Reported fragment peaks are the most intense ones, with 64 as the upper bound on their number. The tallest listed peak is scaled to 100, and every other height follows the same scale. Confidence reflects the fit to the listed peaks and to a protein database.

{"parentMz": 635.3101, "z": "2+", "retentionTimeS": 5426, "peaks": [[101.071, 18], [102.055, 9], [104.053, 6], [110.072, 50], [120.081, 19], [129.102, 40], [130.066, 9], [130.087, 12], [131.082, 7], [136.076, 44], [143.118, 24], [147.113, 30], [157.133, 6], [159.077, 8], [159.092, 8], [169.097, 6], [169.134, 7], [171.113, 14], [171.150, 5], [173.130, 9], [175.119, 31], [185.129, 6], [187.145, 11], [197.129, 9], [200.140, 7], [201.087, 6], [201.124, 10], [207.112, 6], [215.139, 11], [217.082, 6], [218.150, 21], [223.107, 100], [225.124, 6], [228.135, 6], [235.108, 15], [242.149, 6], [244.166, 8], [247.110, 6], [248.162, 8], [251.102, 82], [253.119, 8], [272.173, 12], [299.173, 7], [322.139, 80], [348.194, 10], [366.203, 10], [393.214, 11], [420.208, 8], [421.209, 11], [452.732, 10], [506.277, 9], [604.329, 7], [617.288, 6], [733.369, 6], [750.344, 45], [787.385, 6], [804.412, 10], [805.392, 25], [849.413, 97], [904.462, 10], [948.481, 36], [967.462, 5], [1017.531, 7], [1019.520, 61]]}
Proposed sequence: SYAVVDEMVTR
Conf.: 99%
Runners-up: none in contention
Modified residues: none
Theoretical neutral mass: 1268.6071 Da
Bonds covered: 6 of 10
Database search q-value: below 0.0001
Precursor neutral mass: 1268.606 Da
Order not shown by the fragments: S1-Y2, D6-E7, M8-T10
Peak assignments: 223.107: a2, 849.413: y7, 251.102: b2, 322.139: b3, 1019.520: y9, 750.344: y6, 136.076: immonium Y, 948.481: y8, 175.119: y1, 143.118: AV-CO internal, 235.108: YA internal, 171.113: AV internal, 421.209: b4, 393.214: a4, 201.124: VT internal, 173.130: VT-CO internal, 102.055: immonium E, 506.277: y4, 207.112: YA-CO internal, 617.288: b6-H2O, 104.053: immonium M

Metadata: Taxonomy: Arabidopsis thaliana. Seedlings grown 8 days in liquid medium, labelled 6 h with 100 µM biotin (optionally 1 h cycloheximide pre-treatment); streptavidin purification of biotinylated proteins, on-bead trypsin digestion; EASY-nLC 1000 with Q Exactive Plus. Conditions of this sample: material: seedlings; time: 8 days growth, 6 h biotin labelling; medium: liquid medium; extract: streptavidin-purified biotinylated proteins, on-bead trypsin digest. Digestion protease: trypsin. Instrument used: Q Exactive Plus.